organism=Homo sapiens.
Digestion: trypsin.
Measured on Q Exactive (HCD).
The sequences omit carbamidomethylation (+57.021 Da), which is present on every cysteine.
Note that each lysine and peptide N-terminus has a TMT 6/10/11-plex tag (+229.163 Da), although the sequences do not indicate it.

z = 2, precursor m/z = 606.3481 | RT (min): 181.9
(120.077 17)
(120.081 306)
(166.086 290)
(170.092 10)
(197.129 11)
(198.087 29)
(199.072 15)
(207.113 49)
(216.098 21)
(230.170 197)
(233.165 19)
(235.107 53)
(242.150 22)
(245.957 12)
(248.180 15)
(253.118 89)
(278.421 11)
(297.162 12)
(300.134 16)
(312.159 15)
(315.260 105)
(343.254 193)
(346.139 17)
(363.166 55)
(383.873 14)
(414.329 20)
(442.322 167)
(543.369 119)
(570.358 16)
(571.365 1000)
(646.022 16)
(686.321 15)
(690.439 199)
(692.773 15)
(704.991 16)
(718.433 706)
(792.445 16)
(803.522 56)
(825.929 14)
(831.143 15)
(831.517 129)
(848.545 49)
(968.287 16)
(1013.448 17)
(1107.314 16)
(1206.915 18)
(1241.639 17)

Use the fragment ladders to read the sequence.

The 2+ precursor at m/z 606.3481 corresponds to a neutral mass of 1210.682 Da.

b series (read from the N-terminus; start 1.007, a proton):
b1 343.254: +342.247 = L/I with the terminal +229.16
b2 442.322: +99.068 = V
b3 571.365: +129.043 = E
b4 718.433: +147.068 = F
b5 831.517: +113.084 = L/I
MH+ minus water minus the last b ion: 362.16 = a gap, left open

Putting the steps together: LVEFL[362.16]. This is not a full sequence. Mass does not tell L from I, so L stands for either.

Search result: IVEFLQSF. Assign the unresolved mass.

362.16 Da is QSF, whose residues add up to 362.159.
Its calculated mass is 1210.680 Da, and the precursor gives 1210.682.

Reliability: 99%
Identified fragments: 120.081: Imm-F, 166.086: y1, 198.087: int QS-H2O, 216.098: int QS, 230.170: whole tag, 235.107: y2-H2O, 242.150: int LQ, 253.118: y2, 315.260: a1, 343.254: b1, 363.166: y3-H2O, 414.329: a2, 442.322: b2, 543.369: a3, 571.365: b3, 690.439: a4, 718.433: b4, 803.522: a5, 831.517: b5